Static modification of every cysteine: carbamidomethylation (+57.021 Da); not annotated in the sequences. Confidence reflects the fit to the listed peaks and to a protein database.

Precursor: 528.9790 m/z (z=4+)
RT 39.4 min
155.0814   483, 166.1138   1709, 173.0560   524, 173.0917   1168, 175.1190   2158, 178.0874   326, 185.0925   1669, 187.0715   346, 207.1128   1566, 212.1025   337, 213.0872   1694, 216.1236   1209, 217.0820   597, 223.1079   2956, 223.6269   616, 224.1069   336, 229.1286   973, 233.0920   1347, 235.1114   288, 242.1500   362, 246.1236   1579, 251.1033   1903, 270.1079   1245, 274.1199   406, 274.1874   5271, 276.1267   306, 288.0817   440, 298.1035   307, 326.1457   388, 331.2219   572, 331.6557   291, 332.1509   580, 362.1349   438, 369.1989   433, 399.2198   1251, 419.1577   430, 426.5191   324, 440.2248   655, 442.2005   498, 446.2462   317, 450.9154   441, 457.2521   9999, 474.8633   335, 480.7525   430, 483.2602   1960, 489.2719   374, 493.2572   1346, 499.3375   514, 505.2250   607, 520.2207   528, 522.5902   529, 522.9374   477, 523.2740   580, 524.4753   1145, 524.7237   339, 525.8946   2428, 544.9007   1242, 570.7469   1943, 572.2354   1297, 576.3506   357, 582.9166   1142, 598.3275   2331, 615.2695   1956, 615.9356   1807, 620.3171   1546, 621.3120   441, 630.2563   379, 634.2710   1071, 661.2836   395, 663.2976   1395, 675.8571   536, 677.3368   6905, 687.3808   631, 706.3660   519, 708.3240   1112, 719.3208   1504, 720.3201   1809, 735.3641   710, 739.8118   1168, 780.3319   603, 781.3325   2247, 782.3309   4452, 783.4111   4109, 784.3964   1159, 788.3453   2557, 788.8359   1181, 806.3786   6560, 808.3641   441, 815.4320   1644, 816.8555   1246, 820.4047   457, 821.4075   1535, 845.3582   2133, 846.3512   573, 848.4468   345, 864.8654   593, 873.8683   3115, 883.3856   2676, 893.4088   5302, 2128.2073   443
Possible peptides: {"PDGPGGGPGGSHMGGNYGDDRR": "99%"}
Mods: none
Molecular formula: C84H125N31O32S
Calculated monoisotopic mass: 2111.8828 Da
Precursor error: +2.0 ppm
Precursor neutral mass: 2111.887 Da
Stretches of unproven order: P1-D2, G9-S11, G14-D19
Peak labels: 166.1138 y2^2, 175.1190 y1, 185.0925 a2, 212.1025 internal GPG, 213.0872 b2, 223.6269 y3^2, 270.1079 b3, 288.0817 internal GDD, 331.2219 y2, 426.5191 y11^3, 446.2462 y3, 505.2250 y9^2, 520.2207 b7-H2O, 524.4753 precursor-H2O^4, 524.7237 precursor-NH3^4, 525.8946 y15^3, 544.9007 y16^3, 570.7469 y10^2, 572.2354 b14-H2O^2, 582.9166 y18^3, 615.2695 y19^3, 634.2710 y20^3, 739.8118 y14^2, 788.3453 y15^2, 816.8555 y16^2, 845.3582 y17^2, 864.8654 y18-H2O^2, 873.8683 y18^2

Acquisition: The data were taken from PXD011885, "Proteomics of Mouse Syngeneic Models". Species of origin: Mus musculus. Proteolysis was carried out with trypsin. MS2 spectra: HCD, acquired on Q Exactive.